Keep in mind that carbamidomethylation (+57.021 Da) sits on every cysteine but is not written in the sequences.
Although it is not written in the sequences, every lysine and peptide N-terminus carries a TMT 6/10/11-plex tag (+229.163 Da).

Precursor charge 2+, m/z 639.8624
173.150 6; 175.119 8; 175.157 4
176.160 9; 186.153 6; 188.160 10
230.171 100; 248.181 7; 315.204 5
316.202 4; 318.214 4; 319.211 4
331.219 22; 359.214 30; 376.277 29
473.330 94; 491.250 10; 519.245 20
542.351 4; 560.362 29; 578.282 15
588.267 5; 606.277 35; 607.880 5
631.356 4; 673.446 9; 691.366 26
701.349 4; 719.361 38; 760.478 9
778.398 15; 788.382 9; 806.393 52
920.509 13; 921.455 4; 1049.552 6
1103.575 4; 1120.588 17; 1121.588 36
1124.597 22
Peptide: ECSLSPK
Probability correct: 99%
Modified residues: only the fixed ones
Theoretical neutral mass: 1277.7055 Da
Matched intensity: 78%
Bond coverage: 6 of 6
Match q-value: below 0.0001
Source protein: Dematin (Dmtn, Q9WV69)
Position in protein: 83-89
Protein's organism: Mus musculus
Neutral mass: 1277.710 Da
Order not shown by the fragments: none
Ion assignments:
| m/z | ion |
|---|---|
| 376.277 | y1 |
| 473.330 | y2 |
| 560.362 | y3 |
| 673.446 | y4 |
| 760.478 | y5 |
| 920.509 | y6 |
| 359.214 | b1 |
| 519.245 | b2 |
| 606.277 | b3 |
| 719.361 | b4 |
| 806.393 | b5 |
| 542.351 | y3-H2O |
| 588.267 | b3-H2O |
| 701.349 | b4-H2O |
| 788.382 | b5-H2O |
| 331.219 | a1 |
| 491.250 | a2 |
| 578.282 | a3 |
| 691.366 | a4 |
| 778.398 | a5 |
| 230.171 | cleaved tag |

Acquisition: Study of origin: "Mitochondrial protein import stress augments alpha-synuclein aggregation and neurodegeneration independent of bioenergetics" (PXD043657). Taxonomy: Mus musculus. Sample conditions: material: spinal cord, Triton X-100 insoluble fraction; extract: 0.5% Triton X-100 insoluble fraction. Cleavage enzyme: trypsin. Data were collected on Orbitrap Fusion Lumos.